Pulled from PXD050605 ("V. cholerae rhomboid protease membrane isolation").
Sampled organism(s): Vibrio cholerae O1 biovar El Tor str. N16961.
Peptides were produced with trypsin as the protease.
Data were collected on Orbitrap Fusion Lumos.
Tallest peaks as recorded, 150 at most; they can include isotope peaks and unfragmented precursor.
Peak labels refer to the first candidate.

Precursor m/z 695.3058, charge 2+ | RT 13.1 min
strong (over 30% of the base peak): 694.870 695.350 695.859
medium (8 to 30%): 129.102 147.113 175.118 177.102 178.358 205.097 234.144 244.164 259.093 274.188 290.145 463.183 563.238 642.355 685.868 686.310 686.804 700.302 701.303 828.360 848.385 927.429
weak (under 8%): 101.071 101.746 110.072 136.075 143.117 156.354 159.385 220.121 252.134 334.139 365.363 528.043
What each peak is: 175.118: y1, 290.145: y2, 563.238: y5, 700.302: y6, 828.360: y7, 927.429: y8, 205.097: b2, 334.139: b3, 463.183: b4, 177.102: a2, 259.093: int EE, 101.071: imm Q, 110.072: imm H, 701.303: y6 isotope
Peptide candidates: {"GFEEVQHGTDDR": "99%"}
Mods: none; Chemical formula: C57H84N18O23; Monoisotopic mass: 1388.5957 Da; Matched intensity: 33%; Observed mass: 1388.597 Da; Residues whose order the peaks leave open: G1-F2, G8-D10